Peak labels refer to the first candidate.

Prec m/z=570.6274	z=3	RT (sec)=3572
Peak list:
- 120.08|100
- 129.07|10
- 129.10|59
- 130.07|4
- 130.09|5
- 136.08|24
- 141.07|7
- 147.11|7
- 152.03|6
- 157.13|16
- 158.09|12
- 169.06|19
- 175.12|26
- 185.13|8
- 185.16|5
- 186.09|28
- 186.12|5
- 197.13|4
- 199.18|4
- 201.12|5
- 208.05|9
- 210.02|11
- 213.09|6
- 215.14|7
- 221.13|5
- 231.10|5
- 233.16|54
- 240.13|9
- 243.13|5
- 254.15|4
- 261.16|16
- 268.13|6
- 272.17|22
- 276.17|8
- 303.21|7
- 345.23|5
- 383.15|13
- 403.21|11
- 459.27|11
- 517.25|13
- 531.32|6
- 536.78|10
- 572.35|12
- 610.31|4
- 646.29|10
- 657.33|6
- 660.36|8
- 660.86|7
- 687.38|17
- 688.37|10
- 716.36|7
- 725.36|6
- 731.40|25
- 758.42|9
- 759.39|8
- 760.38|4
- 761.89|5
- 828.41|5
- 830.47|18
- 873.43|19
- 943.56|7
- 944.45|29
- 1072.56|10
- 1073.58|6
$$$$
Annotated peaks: y1 +R at 175.12, y3 +PM at 403.21, y4 +N at 517.25, y5 +E at 646.29, y6 +L at 759.39, y7 +N at 873.43, y8 +A at 944.45, y9 +K at 1072.56, y9^2+ at 536.78, y10^2+ +F at 610.31, y12^2+ +ET at 725.36, b2 +FL at 261.16, y1-NH3 at 158.09, y12-H2O^2+ at 716.36, a2 at 233.16, int ET-H2O at 213.09, int LE-CO at 215.14, int ET at 231.10, int LE at 243.13, int FK at 276.17, immonium F at 120.08
Best candidate: FLETFKANLENPMR
Est. probability: 0.99
PTMs: none
Molecular formula: C77H120N20O22S
Theoretical neutral mass: 1708.8607 Da
Intensity explained: 44%
Bond coverage: 10 of 13
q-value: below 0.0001
Protein match: Ac1164 (Pdhx, Q7TQ85)
Position in protein: 524-537
Organism: Rattus norvegicus
Neutral mass: 1708.860 Da
Residues whose order the peaks leave open: F1-L2, E3-T4, P12-M13
Apparently also in the isolation window: GQFSTDELVAEVEKR (3+), giving b2 at 186.09, y2 at 303.21, y4 at 531.32, y5 at 660.36, y6 at 731.40, y7 at 830.47, y8 at 943.56

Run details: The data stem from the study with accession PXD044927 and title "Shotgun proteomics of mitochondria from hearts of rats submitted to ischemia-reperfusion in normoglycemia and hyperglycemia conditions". organism=Rattus norvegicus. Conditions of this sample: material: cardiac mitochondria; treatment: ex vivo ischemia-reperfusion; medium: hyperglycemic Krebs-Henseleit buffer. The proteins had been digested by trypsin. The data come from Q Exactive HF.